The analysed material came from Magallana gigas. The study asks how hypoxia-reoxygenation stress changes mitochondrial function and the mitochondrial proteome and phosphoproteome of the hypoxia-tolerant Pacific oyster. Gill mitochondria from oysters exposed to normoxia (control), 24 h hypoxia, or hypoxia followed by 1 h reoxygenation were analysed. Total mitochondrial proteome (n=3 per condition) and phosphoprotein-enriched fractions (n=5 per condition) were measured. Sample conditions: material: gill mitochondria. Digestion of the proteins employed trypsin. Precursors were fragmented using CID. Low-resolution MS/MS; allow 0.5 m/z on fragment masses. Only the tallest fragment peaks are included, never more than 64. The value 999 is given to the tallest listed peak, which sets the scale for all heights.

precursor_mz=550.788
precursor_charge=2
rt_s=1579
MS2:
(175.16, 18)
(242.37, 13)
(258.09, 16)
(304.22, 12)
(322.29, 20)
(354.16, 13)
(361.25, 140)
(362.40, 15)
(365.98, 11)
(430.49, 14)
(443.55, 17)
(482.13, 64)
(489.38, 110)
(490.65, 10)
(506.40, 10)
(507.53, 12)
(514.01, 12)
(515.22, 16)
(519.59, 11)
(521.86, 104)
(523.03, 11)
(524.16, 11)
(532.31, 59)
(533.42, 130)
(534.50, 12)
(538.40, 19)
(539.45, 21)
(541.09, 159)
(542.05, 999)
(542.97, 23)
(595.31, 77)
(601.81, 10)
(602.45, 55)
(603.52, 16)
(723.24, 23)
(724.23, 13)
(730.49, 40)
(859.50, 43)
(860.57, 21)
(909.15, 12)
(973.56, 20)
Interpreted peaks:
- 361.25: y3+
- 489.38: y4+
- 602.45: y5+
- 730.49: y6+
- 859.50: y7+
- 595.31: b5-NH3+
- 542.05: p-H2O++
- 362.40: y3+ iso1
- 603.52: y5+ iso1
- 860.57: y7+ iso1
Proposed sequence: QLEQLQGER
Chance of being right: 98%
Calculated mass: 1099.5622 Da | Measured neutral mass: 1099.561 Da